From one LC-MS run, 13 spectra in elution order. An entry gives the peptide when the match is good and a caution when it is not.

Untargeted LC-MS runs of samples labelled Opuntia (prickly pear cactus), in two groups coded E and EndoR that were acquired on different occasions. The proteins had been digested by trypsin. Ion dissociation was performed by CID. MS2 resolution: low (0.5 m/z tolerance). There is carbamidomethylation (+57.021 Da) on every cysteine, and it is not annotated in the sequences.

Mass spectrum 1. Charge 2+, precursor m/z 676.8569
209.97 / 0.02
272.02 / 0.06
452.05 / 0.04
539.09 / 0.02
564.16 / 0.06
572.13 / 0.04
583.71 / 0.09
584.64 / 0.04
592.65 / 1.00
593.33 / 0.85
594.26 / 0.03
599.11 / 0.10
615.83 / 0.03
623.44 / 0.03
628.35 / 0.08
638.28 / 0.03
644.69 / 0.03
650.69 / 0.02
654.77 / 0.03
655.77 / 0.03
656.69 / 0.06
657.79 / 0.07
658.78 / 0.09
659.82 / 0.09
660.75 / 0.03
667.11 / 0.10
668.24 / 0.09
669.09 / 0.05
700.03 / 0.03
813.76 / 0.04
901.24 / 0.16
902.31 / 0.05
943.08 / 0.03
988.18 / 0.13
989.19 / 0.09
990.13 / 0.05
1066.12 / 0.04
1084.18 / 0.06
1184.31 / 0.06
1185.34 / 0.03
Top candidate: PAPVSPTNEELAK, probability 70%
Peak identities: y8+ = 901.24 | y9+ = 988.18 | y11+ = 1184.31 | y11++ = 592.65 | y12++ = 628.35 | b5+ = 452.05 | y5-NH3+ = 572.13 | y11-H2O++ = 583.71 | y8+ 13C = 902.31 | y9+ 13C = 989.19 | y11+ 13C = 1185.34

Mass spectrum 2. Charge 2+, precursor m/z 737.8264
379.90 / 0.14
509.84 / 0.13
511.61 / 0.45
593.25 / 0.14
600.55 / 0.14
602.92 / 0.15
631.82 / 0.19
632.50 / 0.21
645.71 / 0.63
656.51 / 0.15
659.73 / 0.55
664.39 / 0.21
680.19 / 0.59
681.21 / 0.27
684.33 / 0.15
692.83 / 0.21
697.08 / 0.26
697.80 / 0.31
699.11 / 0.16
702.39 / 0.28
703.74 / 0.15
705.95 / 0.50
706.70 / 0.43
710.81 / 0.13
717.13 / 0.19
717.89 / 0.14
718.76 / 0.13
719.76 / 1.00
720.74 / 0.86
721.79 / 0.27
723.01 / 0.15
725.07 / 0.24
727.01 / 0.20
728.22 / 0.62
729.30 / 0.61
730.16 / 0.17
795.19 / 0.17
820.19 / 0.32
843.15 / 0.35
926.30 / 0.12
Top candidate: AISSSDAYN[Deamidated]DQFR, probability 20% / AISSSDAYNDQ[Deamidated]FR, probability 10%
Peak identities for the leading candidate: y5+ = 680.19 | y6+ = 843.15 | y11++ = 645.71 | y12++ = 702.39 | b8+ = 795.19 | y5+ 13C = 681.21

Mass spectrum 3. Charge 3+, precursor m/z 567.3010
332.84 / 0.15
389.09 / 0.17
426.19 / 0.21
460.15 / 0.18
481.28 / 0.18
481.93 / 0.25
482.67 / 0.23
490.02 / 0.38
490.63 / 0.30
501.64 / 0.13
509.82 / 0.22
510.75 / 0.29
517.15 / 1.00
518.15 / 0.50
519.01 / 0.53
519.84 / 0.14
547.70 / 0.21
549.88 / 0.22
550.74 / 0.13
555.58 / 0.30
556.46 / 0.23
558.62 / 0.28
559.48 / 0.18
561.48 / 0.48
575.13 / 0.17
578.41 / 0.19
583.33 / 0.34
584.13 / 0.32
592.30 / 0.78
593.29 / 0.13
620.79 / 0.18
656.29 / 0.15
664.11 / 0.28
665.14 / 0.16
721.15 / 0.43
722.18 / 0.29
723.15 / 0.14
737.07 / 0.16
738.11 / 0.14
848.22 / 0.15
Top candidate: TNVHSVVNQGFGATIR, probability 90%
Precursor mass error: +0.6 ppm | Residues whose order the peaks leave open: T1-V7, T14-R16
Peak identities: y3+ = 389.09 | y4+ = 460.15 | y5+ = 517.15 | y6+ = 664.11 | y7+ = 721.15 | b7+ = 737.07 | b8++ = 426.19 | b9++ = 490.02 | b10++ = 519.01 | b11++ = 592.30 | b12++ = 620.79 | b13++ = 656.29 | b9-H2O++ = 481.28 | b10-H2O++ = 509.82 | b11-H2O++ = 583.33 | p-H2O+++ = 561.48

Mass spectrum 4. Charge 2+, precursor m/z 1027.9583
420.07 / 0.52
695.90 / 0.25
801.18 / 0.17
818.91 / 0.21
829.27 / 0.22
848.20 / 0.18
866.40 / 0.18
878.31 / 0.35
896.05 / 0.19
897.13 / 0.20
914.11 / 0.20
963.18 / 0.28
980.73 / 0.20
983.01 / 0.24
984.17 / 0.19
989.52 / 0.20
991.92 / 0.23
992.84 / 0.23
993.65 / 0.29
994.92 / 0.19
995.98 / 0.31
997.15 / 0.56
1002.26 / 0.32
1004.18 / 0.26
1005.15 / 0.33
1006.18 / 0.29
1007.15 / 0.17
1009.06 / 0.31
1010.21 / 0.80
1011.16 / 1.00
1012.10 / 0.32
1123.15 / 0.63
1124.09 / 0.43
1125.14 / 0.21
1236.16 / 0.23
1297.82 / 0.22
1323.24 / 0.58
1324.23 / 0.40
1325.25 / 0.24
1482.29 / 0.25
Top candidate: Q[Deamidated]LDSESASLCDDSLISADK, probability 80%
Peak identities: y4+ = 420.07 | y8+ = 848.20 | y9+ = 963.18 | y10+ = 1123.15 | y11+ = 1236.16 | y12+ = 1323.24 | b8+ = 818.91 | b8-H2O+ = 801.18 | b9-H2O+ = 914.11 | y10+ 13C = 1124.09 | y12+ 13C = 1324.23

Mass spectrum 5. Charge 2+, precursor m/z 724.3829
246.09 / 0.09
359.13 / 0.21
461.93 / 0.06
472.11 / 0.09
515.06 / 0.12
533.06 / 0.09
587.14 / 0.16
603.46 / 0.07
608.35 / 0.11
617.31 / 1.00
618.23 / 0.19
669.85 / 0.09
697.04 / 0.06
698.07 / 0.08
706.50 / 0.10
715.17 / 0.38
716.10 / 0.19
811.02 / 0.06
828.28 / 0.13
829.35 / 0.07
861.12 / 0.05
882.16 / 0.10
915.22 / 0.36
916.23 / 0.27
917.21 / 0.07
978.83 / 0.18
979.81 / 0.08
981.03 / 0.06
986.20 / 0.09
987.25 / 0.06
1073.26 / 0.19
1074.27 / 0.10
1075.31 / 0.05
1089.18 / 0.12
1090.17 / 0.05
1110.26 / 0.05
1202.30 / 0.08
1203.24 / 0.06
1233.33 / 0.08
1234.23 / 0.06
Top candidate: TLCSASLQDIIAR, probability 99%
Precursor mass error: +0.8 ppm | Residues whose order the peaks leave open: T1-L2, L7-Q8, A12-R13
Peak identities: y2+ = 246.09 | y3+ = 359.13 | y4+ = 472.11 | y5+ = 587.14 | y7+ = 828.28 | y8+ = 915.22 | y9+ = 986.20 | y10+ = 1073.26 | y11+ = 1233.33 | y11++ = 617.31 | b4+ = 461.93 | b5+ = 533.06 | b8+ = 861.12 | b10+ = 1089.18 | b11+ = 1202.30 | y6-H2O+ = 697.04 | y6-NH3+ = 698.07 | y11-H2O++ = 608.35 | b5-H2O+ = 515.06 | y7+ 13C = 829.35 | y8+ 13C = 916.23 | y9+ 13C = 987.25 | y10+ 13C = 1074.27 | b10+ 13C = 1090.17 | b11+ 13C = 1203.24 | y11+ 13C = 1234.23

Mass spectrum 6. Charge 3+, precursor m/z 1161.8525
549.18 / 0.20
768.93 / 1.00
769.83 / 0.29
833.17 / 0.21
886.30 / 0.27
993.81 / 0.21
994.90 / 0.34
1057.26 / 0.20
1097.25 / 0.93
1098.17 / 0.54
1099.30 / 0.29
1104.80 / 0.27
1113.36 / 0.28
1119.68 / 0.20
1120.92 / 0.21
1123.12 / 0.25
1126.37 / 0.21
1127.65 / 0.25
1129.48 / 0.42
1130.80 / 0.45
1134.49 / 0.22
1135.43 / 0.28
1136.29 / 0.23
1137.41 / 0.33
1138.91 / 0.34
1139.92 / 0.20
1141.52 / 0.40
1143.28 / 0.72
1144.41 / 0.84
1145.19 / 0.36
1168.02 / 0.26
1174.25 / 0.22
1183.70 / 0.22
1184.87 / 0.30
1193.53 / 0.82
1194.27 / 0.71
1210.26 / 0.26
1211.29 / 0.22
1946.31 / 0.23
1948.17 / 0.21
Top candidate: ICM[Oxidation]SESQDGGQTWSYAEPTQLPNPNSGIDGVK selected as M+1, probability 40% / ICM[Oxidation]SESQDGGQ[Deamidated]TWSYAEPTQLPNPNSGIDGVK, probability 5% / ICM[Oxidation]SESQDGGQ[Deamidated]TWSYAEPTQLPNPNSGLDGVK, probability 5% / ICM[Oxidation]SESQ[Deamidated]DGGQTWSYAEPTQLPNPNSGIDGVK, probability 5%
Peak identities for the leading candidate: y9+ = 886.30 | y11+ = 1097.25 | y11++ = 549.18 | y12+ = 1210.26 | y15++ = 768.93 | y16++ = 833.17 | y19++ = 993.81 | y21++ = 1137.41 | b17+ = 1946.31 | b21++ = 1193.53 | b20-H2O++ = 1127.65 | y11+ 13C = 1098.17 | y12+ 13C = 1211.29

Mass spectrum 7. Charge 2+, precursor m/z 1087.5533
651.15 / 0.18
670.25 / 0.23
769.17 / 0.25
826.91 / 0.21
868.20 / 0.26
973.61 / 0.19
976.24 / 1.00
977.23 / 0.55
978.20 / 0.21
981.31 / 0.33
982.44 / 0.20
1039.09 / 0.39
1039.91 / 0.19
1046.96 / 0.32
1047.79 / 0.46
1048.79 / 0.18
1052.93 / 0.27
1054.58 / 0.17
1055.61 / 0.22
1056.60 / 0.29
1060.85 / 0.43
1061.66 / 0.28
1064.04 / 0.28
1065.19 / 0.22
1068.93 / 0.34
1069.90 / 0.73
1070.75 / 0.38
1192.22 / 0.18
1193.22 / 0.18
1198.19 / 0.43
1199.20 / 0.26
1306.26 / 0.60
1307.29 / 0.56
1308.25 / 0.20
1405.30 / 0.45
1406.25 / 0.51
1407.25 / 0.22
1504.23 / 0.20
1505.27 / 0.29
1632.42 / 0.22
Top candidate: LVN[Deamidated]DVGAVVNTDPEVNNYLK, probability 80%
Peak identities: y5+ = 651.15 | y8+ = 976.24 | y10+ = 1192.22 | y11+ = 1306.26 | y12+ = 1405.30 | y15+ = 1632.42 | y18++ = 981.31 | b7+ = 670.25 | b8+ = 769.17 | b9+ = 868.20 | b12+ = 1198.19 | y8+ 13C = 977.23 | b12+ 13C = 1199.20 | y11+ 13C = 1307.29

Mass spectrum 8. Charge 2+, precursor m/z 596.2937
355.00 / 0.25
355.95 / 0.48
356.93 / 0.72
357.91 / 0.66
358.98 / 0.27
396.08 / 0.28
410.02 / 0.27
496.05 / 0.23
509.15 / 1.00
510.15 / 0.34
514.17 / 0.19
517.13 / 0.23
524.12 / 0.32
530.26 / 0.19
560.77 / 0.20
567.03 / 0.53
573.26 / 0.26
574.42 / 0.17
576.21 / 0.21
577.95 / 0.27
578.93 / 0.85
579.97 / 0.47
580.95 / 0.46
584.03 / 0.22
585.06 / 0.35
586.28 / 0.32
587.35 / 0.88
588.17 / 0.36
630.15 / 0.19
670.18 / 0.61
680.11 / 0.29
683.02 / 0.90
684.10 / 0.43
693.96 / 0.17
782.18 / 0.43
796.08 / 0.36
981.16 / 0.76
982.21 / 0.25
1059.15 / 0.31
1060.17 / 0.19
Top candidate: unknown

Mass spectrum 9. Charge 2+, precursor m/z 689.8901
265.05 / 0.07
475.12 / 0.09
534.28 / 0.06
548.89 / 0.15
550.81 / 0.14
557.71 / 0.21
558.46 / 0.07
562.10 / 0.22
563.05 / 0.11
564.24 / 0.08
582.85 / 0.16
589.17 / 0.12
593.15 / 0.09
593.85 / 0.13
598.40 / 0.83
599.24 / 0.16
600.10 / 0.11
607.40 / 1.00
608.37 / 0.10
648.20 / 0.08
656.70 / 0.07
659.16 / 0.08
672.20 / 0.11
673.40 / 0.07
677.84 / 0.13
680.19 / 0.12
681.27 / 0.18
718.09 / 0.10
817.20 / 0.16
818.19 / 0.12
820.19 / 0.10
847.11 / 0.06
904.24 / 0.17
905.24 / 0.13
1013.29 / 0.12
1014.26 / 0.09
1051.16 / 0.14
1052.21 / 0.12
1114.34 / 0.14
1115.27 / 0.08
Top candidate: TLLFGERPVTVF, probability 99%
Precursor mass error: +0.0 ppm | Residues whose order the peaks leave open: T1-L2, P8-V9
Peak identities: y2+ = 265.05 | y5+ = 562.10 | y6+ = 718.09 | y7+ = 847.11 | y8+ = 904.24 | y9+ = 1051.16 | y10++ = 582.85 | b4+ = 475.12 | b7+ = 817.20 | b9+ = 1013.29 | b10+ = 1114.34 | b10++ = 557.71 | b11++ = 607.40 | y5+ 13C = 563.05 | b9+ 13C = 1014.26 | b10+ 13C = 1115.27

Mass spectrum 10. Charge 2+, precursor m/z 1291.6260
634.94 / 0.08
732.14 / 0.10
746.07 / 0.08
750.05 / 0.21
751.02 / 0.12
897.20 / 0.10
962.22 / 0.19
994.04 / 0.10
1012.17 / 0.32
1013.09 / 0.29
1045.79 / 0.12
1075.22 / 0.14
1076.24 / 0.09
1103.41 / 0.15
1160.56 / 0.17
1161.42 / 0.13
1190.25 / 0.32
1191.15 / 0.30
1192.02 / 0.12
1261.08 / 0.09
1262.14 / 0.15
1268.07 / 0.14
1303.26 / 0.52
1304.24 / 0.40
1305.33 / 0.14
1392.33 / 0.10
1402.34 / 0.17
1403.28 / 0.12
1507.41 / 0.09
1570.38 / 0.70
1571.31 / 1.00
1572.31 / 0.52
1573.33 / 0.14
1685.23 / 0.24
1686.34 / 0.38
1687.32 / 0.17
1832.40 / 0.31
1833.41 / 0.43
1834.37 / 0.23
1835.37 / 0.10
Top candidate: VYDN[Deamidated]GSIFDPAVLDLTDEDLLEK, probability 90%
Precursor mass error: +2.0 ppm | Residues whose order the peaks leave open: V1-Y2, D3-N4, G5-I7, P10-A11, T16-D17, E18-K23
Peak identities: y6+ = 746.07 | y8+ = 962.22 | y9+ = 1075.22 | y10+ = 1190.25 | y11+ = 1303.26 | y12+ = 1402.34 | y14+ = 1570.38 | y19++ = 1045.79 | y21++ = 1160.56 | b7+ = 750.05 | b8+ = 897.20 | b9+ = 1012.17 | b13+ = 1392.33 | b14+ = 1507.41 | b7-H2O+ = 732.14 | b9-H2O+ = 994.04 | b7+ 13C = 751.02 | y9+ 13C = 1076.24 | y11+ 13C = 1304.24 | y12+ 13C = 1403.28

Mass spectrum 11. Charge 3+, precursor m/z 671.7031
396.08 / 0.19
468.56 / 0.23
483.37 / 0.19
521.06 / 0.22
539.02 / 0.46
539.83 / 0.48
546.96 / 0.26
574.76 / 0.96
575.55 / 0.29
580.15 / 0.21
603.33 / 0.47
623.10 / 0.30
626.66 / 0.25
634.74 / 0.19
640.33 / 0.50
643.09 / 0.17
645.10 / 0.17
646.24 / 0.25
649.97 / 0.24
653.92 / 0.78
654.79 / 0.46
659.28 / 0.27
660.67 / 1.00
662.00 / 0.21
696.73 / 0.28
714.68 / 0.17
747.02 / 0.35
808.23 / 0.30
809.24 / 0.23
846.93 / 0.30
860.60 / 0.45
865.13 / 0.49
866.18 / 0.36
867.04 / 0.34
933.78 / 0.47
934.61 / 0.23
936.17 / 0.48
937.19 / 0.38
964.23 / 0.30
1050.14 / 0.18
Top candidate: GPVAANINNLLAGWTQVFK, probability 90%
Precursor mass error: +1.6 ppm | Residues whose order the peaks leave open: G1-A5, N6-I7, N8-L10, Q16-V17
Peak identities: y4+ = 521.06 | y6+ = 808.23 | y7+ = 865.13 | y8+ = 936.17 | y8++ = 468.56 | b5+ = 396.08 | b7+ = 623.10 | b10+ = 964.23 | b11++ = 539.02 | b12++ = 574.76 | b13++ = 603.33 | b14++ = 696.73 | b15++ = 747.02 | b17++ = 860.60 | b18++ = 933.78

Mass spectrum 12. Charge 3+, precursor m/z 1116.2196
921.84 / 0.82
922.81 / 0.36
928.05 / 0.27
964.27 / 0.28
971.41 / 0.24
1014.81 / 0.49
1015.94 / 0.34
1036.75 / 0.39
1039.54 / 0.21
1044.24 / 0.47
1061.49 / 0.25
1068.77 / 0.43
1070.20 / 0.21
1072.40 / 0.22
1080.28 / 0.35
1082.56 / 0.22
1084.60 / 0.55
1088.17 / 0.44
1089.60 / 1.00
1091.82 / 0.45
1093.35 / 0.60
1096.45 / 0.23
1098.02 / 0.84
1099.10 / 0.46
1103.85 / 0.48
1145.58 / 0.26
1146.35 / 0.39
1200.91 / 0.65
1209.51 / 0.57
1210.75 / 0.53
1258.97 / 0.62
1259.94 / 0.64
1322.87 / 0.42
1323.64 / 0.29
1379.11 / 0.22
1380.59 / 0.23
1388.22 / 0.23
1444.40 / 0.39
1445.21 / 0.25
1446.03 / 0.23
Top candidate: DTNQNQQVQNFGEPFFLVIHEGETLAEIK selected as M+1, probability 90%
Residues whose order the peaks leave open: D1-Q4, N5-Q7, N10-E13, P14-K29
Peak identities: y16++ = 921.84 | y20++ = 1145.58 | y21++ = 1209.51 | y22++ = 1258.97 | y25++ = 1444.40 | y9-H2O+ = 971.41 | b9-NH3+ = 1039.54

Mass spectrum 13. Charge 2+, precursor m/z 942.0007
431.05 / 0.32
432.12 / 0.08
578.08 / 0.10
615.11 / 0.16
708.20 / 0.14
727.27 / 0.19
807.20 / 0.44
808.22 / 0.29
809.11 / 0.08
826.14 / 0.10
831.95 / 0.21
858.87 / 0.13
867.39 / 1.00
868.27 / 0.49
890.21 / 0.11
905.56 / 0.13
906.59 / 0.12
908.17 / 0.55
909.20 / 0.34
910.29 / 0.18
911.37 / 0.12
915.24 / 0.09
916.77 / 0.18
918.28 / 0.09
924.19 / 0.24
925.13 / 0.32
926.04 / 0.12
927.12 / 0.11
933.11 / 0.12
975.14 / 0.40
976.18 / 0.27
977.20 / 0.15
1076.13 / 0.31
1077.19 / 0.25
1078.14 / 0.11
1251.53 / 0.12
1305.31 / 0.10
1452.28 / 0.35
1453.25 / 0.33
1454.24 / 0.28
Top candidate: QPVGVVGAVTPWNFPLAM, probability 70%
Peak identities: y4+ = 431.05 | y5+ = 578.08 | y8+ = 975.14 | y9+ = 1076.13 | b8+ = 708.20 | b9+ = 807.20 | b10+ = 908.17 | b13+ = 1305.31 | b14+ = 1452.28 | b10-H2O+ = 890.21 | y4+ 13C = 432.12 | b9+ 13C = 808.22 | b10+ 13C = 909.20 | y8+ 13C = 976.18 | y9+ 13C = 1077.19 | b14+ 13C = 1453.25